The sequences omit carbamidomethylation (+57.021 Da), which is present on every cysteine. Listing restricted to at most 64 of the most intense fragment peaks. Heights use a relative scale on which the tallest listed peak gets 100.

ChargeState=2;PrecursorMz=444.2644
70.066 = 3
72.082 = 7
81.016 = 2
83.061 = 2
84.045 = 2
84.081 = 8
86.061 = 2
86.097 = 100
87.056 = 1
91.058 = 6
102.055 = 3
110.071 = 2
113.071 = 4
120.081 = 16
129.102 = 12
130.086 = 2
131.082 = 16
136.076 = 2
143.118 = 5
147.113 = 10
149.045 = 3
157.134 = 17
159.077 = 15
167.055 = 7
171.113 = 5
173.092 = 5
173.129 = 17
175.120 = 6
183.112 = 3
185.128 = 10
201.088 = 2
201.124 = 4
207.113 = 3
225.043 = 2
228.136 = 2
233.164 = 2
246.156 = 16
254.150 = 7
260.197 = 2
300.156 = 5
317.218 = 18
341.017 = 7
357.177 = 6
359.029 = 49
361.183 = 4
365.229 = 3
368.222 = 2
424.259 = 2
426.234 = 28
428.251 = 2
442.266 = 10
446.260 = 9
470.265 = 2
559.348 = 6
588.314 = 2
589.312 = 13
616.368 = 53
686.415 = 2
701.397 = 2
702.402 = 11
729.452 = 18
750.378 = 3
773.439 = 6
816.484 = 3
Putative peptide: ASLGLEGLK
Estimated probability: 99%
Elemental formula: C39H70N10O13; Calculated monoisotopic mass: 886.5124 Da; Precursor mass error: +2.1 ppm; Explained intensity: 58%; Neutral mass: 886.514 Da; Order not fixed by the main ion series: none
Marked peaks: y1 (147.113) | y2 (260.197) | y3 (317.218) | y4 (446.260) | y5 (559.348) | y6 (616.368) | y7 (729.452) | y7(2+) (365.229) | y8 (816.484) | b2 (159.077) | b5 (442.266) | y1-H2O (129.102) | y1-NH3 (130.086) | y4-H2O (428.251) | b3-H2O (254.150) | b5-H2O (424.259) | a2 (131.082) | internal-LG-CO (143.118) | internal-LG (171.113) | internal-SL-CO (173.129) | internal-SL-H2O (183.112) | internal-SL (201.124) | internal-GLE (300.156) | internal-GLEG (357.177) | Imm-E-H2O (84.045) | Imm-K-NH3 (84.081) | Imm-L/I (86.097) | Imm-E (102.055)

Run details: Species sampled: Verticillium dahliae JR2. Sample details: strain: JR2; material: mycelium; medium: potato dextrose medium; time: 72 h growth; extract: GFP-Trap affinity pull-down. The peptides come from proteins digested with trypsin. Note that the instrument was Q Exactive HF. Peaks come from MaxQuant's processed lists, in which most multiply charged fragments are given as 1+.